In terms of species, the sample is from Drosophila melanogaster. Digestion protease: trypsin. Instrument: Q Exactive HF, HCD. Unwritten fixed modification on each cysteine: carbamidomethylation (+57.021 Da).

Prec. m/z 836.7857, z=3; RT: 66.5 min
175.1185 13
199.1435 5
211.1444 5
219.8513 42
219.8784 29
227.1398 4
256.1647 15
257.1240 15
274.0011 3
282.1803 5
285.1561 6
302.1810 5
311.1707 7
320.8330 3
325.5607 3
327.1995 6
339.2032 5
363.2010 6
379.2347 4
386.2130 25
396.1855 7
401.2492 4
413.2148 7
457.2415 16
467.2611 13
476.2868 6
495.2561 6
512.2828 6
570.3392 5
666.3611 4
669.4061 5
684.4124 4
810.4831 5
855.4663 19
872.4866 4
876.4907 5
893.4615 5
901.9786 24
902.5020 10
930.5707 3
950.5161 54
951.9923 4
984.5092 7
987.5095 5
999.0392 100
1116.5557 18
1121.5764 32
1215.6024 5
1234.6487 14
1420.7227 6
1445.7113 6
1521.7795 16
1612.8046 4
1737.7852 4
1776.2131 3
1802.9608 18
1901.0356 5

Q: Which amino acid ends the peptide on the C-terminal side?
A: R = arginine.

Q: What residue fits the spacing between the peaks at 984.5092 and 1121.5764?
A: Delta = 137.0672; match: histidine (H) (residue mass 137.0589).

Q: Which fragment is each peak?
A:
y1 +R: 175.1185
y4 +PGG: 386.2130
y6 +IA: 570.3392
y7 +V: 669.4061
y9 +GE: 855.4663
y10 +E: 984.5092
y11 +H: 1121.5764
y12 +L: 1234.6487
y13 +W: 1420.7227
y14 +T: 1521.7795
y17 +PAI: 1802.9608
y17++: 901.9786
y18++ +P: 950.5161
y19++ +P: 999.0392
b3 +VGV: 256.1647
b4 +A: 327.1995
b6 +GQ: 512.2828
y17-NH3++: 893.4615
b6-NH3: 495.2561
internal AGQ: 257.1240
internal PAI: 282.1803
internal GVAG: 285.1561
internal IAPG: 339.2032
internal PPPA: 363.2010
internal PPAI: 379.2347
internal PPPAI: 476.2868
internal PPAITW: 666.3611

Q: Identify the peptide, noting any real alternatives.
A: VGVAGQPPPAITWLHEGEVIAPGGR 99%

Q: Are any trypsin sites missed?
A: No missed sites.

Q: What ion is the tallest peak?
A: Peak m/z 999.0392 -> y19++: the last 19 residues (PPPAITWLHEGEVIAPGGR), charge 2+.

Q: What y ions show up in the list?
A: y1, y4, y6, y7, y9, y10, y11, y12, y13, y14, y17, y18 and y19.